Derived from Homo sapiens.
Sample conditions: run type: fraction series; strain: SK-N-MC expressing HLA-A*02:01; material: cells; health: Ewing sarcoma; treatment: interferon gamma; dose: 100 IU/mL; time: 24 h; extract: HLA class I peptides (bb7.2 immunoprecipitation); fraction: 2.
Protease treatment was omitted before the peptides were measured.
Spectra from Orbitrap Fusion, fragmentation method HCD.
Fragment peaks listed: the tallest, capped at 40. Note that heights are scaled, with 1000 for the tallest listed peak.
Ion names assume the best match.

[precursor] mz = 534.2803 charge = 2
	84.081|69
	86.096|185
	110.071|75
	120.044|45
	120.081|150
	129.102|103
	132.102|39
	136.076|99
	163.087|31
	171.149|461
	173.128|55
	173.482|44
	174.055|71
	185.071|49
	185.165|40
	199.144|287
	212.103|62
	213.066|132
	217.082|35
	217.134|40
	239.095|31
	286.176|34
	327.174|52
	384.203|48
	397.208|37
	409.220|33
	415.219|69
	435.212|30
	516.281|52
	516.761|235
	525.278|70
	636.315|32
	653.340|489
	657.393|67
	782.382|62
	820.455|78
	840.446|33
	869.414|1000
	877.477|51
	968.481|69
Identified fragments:
y7	869.414
y5	653.340
a2	171.149
b2	199.144
Imm-F	120.081
parent-H2O++	525.278
y8	968.481
b4	415.219
y6	782.382
y5++	327.174
b4-H2O	397.208
int. SE	217.082
b3	286.176
y3	409.220
y5-NH3	636.315
y7++	435.212
Assignment: VVSEPFRSF (prob. 99%)
Mods: none
Elemental formula: C50H74N12O14
Theoretical neutral mass: 1066.5447 Da
Explained intensity: 63%
Bonds covered: 5 of 8
Source protein: 26S proteasome non-ATPase regulatory subunit 2 (PSMD2, Q13200)
Location: 582-590